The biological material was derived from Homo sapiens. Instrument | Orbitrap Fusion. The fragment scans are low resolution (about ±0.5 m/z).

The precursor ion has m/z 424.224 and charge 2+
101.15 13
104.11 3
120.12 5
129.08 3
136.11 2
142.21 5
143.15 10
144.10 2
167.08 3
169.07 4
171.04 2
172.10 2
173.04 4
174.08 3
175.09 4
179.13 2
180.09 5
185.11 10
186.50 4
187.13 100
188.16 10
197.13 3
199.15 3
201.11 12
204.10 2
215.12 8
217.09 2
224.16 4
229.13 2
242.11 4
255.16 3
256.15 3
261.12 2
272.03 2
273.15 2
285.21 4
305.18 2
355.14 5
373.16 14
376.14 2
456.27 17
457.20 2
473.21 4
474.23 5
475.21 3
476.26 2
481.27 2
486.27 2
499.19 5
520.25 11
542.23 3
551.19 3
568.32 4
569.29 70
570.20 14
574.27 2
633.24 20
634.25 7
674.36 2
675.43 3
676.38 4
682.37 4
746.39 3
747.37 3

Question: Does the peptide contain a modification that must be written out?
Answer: Yes, modified as follows: oxidation on M4 and a heavy SILAC label on R7.

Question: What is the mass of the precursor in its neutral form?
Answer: Mass (neutral) 846.433 Da, computed as (m/z − 1.00728) × 2.

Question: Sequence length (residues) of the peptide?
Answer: 7 residues in total.

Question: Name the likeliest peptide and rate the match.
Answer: TILM(ox)MGR(+10) (99%)

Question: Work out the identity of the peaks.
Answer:
104.11  M immonium
167.08  y1-H2O
185.11  y1
187.13  a2
197.13  b2-H2O
215.12  b2
224.16  y2-H2O
242.11  y2
355.14  y3-H2O
373.16  y3
520.25  y4
633.24  y5
634.25  y5 13C
746.39  y6

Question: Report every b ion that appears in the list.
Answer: b2.